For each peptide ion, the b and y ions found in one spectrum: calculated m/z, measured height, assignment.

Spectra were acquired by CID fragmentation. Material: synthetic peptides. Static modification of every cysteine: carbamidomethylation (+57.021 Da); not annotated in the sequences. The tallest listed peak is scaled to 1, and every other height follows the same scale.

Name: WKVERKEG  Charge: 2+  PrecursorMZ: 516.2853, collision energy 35
  717.389 <1.000> = y_6
  478.769 <0.310> = b_7++
  414.250 <0.230> = b_3
  423.246 <0.220> = y_7++
  489.278 <0.190> = y_4
  618.321 <0.170> = y_5
  315.182 <0.100> = b_2
  845.484 <0.070> = y_7
  699.394 <0.040> = b_5
  827.489 <0.040> = b_6
  333.177 <0.030> = y_3
  359.198 <0.030> = y_6++
  543.293 <0.030> = b_4
  205.082 <0.010> = y_2

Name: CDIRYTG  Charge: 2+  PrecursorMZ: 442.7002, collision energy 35
  405.184 <1.000> = b_6++
  609.336 <0.360> = y_5
  496.251 <0.250> = y_4
  276.065 <0.190> = b_2
  708.313 <0.160> = b_5
  389.149 <0.130> = b_3
  545.250 <0.110> = b_4
  177.087 <0.060> = y_2
  340.150 <0.050> = y_3
  354.660 <0.050> = b_5++
  724.362 <0.050> = y_6
  362.685 <0.030> = y_6++
  809.361 <0.020> = b_6
  248.629 <0.010> = y_4++

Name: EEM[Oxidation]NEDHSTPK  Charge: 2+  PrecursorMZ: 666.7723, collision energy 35
  649.213 <1.000> = b_5
  537.730 <0.370> = y_9++
  684.331 <0.200> = y_6
  244.166 <0.150> = y_2
  569.304 <0.120> = y_5
  602.251 <0.120> = y_10++
  345.213 <0.100> = y_3
  1089.379 <0.090> = b_9
  432.245 <0.070> = y_4
  927.417 <0.060> = y_8
  593.719 <0.050> = b_10++
  901.299 <0.050> = b_7
  988.331 <0.050> = b_8
  451.153 <0.020> = b_7++
  813.374 <0.020> = y_7
  1074.452 <0.020> = y_9
  545.193 <0.010> = b_9++
  1186.432 <0.010> = b_10

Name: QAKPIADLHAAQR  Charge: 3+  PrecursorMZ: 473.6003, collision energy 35
  348.201 <1.000> = y_6++
  445.252 <0.267> = y_4
  546.301 <0.222> = y_10++
  291.659 <0.133> = y_5++
  610.349 <0.111> = y_11++
  374.215 <0.078> = y_3
  441.233 <0.078> = y_8++
  724.399 <0.078> = b_7
  582.311 <0.056> = y_5
  609.372 <0.044> = b_6
  175.119 <0.022> = y_1
  303.178 <0.022> = y_2
  425.251 <0.022> = b_4
  487.775 <0.022> = b_9++
  405.714 <0.011> = y_7++
  419.245 <0.011> = b_8++
  523.293 <0.011> = b_10++
  558.812 <0.011> = b_11++
  695.395 <0.011> = y_6

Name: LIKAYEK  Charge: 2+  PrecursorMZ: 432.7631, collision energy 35
  638.351 <1.000> = y_5
  510.256 <0.280> = y_4
  319.679 <0.180> = y_5++
  227.175 <0.140> = b_2
  376.221 <0.120> = y_6++
  718.413 <0.090> = b_6
  751.435 <0.070> = y_6
  147.113 <0.050> = y_1
  426.307 <0.030> = b_4
  439.219 <0.030> = y_3
  589.371 <0.020> = b_5
  276.155 <0.010> = y_2
  355.270 <0.010> = b_3

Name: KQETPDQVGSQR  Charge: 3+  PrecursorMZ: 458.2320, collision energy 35
  447.231 <1.000> = y_4
  414.198 <0.310> = b_7++
  546.299 <0.180> = y_5
  463.733 <0.170> = b_8++
  487.251 <0.150> = b_4
  827.389 <0.130> = b_7
  390.210 <0.080> = y_3
  443.723 <0.060> = y_8++
  492.243 <0.060> = b_9++
  273.653 <0.050> = y_5++
  337.683 <0.050> = y_6++
  699.331 <0.050> = b_6
  386.203 <0.040> = b_3
  494.246 <0.030> = y_9++
  350.169 <0.020> = b_6++
  535.759 <0.020> = b_10++
  303.178 <0.010> = y_2
  599.789 <0.010> = b_11++

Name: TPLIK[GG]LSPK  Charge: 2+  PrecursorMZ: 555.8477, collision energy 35
  505.324 <1.000> = y_8++
  686.420 <0.750> = y_5
  456.797 <0.550> = y_7++
  799.504 <0.510> = y_6
  331.198 <0.420> = y_3
  780.498 <0.370> = b_6
  312.192 <0.320> = b_3
  912.588 <0.320> = y_7
  867.530 <0.310> = b_7
  444.282 <0.270> = y_4
  244.166 <0.230> = y_2
  425.276 <0.220> = b_4
  667.414 <0.180> = b_5
  199.108 <0.110> = b_2
  964.583 <0.060> = b_8
  400.255 <0.040> = y_6++
  482.795 <0.030> = b_8++
  1009.640 <0.020> = y_8
  343.713 <0.010> = y_5++
  390.753 <0.010> = b_6++
  434.269 <0.010> = b_7++

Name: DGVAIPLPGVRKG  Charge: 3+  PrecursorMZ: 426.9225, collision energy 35
  504.322 <1.000> = y_10++
  412.261 <0.540> = y_8++
  468.803 <0.180> = y_9++
  553.856 <0.090> = y_11++
  272.124 <0.060> = b_3
  307.193 <0.060> = y_6++
  613.378 <0.060> = y_6
  456.245 <0.040> = b_5
  343.161 <0.030> = b_4
  582.367 <0.030> = y_12++
  173.056 <0.020> = b_2

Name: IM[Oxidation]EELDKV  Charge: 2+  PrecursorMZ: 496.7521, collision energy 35
  732.377 <1.000> = y_6
  747.323 <0.400> = b_6
  474.292 <0.340> = y_4
  261.127 <0.310> = b_2
  879.413 <0.250> = y_7
  519.212 <0.180> = b_4
  632.296 <0.180> = b_5
  246.181 <0.170> = y_2
  438.213 <0.160> = b_7++
  440.210 <0.150> = y_7++
  603.335 <0.150> = y_5
  875.418 <0.150> = b_7
  361.208 <0.130> = y_3
  390.169 <0.110> = b_3
  237.650 <0.040> = y_4++
  366.692 <0.020> = y_6++

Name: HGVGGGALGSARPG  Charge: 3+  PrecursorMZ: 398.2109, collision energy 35
  536.258 <1.000> = b_7
  325.174 <0.920> = b_8++
  544.284 <0.690> = y_6
  510.770 <0.400> = b_12++
  353.685 <0.340> = b_9++
  487.262 <0.220> = y_5
  329.193 <0.210> = y_3
  272.646 <0.180> = y_6++
  649.342 <0.180> = b_8
  268.632 <0.110> = b_7++
  173.092 <0.100> = y_2
  465.220 <0.080> = b_6
  432.720 <0.070> = b_11++
  244.135 <0.050> = y_5++
  706.363 <0.040> = b_9
  528.283 <0.030> = y_13++
  351.178 <0.020> = b_4
  393.217 <0.010> = y_9++
  657.368 <0.010> = y_7

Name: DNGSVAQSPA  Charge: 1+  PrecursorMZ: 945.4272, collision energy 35
  759.327 <1.000> = b_8
  856.380 <0.570> = b_9
  672.295 <0.330> = b_7
  473.235 <0.120> = y_5
  402.198 <0.080> = y_4
  572.304 <0.070> = y_6
  544.236 <0.060> = b_6
  716.357 <0.050> = y_8
  830.400 <0.030> = y_9
  659.336 <0.010> = y_7

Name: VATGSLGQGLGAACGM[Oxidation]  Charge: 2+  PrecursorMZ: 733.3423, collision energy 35
  582.201 <1.000> = y_6
  752.307 <0.660> = y_8
  884.484 <0.640> = b_10
  937.387 <0.600> = y_10
  714.378 <0.460> = b_8
  695.285 <0.390> = y_7
  1012.542 <0.360> = b_12
  1083.579 <0.360> = b_13
  383.105 <0.350> = y_3
  454.142 <0.350> = y_4
  529.298 <0.280> = b_6
  1243.610 <0.200> = b_14
  1050.471 <0.160> = y_11
  525.180 <0.130> = y_5
  880.365 <0.130> = y_9
  941.505 <0.120> = b_11
  223.075 <0.090> = y_2
  1194.524 <0.090> = y_13
  586.320 <0.070> = b_7
  771.400 <0.060> = b_9
  416.214 <0.050> = b_5
  1300.631 <0.050> = b_15
  272.160 <0.030> = b_3
  1137.503 <0.030> = y_12
  329.182 <0.020> = b_4

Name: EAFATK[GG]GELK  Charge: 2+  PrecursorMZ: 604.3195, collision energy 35
  504.280 <1.000> = y_8++
  789.446 <0.680> = y_6
  446.261 <0.580> = y_4
  860.484 <0.460> = y_7
  688.399 <0.350> = y_5
  260.197 <0.300> = y_2
  430.745 <0.200> = y_7++
  1007.552 <0.170> = y_8
  1061.526 <0.160> = b_9
  348.155 <0.130> = b_3
  762.378 <0.130> = b_6
  948.442 <0.130> = b_8
  539.798 <0.120> = y_9++
  201.087 <0.080> = b_2
  419.193 <0.080> = b_4
  395.227 <0.050> = y_6++
  389.239 <0.040> = y_3
  520.240 <0.040> = b_5
  819.400 <0.020> = b_7
  474.725 <0.010> = b_8++
  531.267 <0.010> = b_9++

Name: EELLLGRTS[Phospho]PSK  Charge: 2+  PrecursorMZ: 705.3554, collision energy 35
  655.366 <1.000> = b_6
  812.366 <0.680> = y_7
  331.198 <0.630> = y_3
  576.313 <0.540> = y_10++
  925.450 <0.390> = y_8
  811.467 <0.250> = b_7
  372.177 <0.240> = b_3
  599.244 <0.210> = y_5
  598.345 <0.200> = b_5
  485.261 <0.190> = b_4
  640.834 <0.160> = y_11++
  498.196 <0.150> = y_4
  1263.598 <0.150> = b_11
  519.771 <0.140> = y_9++
  632.303 <0.140> = b_11++
  912.515 <0.140> = b_8
  755.345 <0.130> = y_6
  1038.534 <0.110> = y_9
  540.260 <0.100> = b_9++
  463.229 <0.090> = y_8++
  1079.513 <0.090> = b_9
  259.092 <0.080> = b_2
  456.761 <0.070> = b_8++
  588.787 <0.070> = b_10++
  234.145 <0.060> = y_2
  1280.661 <0.060> = y_11
  1151.618 <0.050> = y_10
  1176.566 <0.050> = b_10
  406.237 <0.030> = b_7++
  378.176 <0.020> = y_6++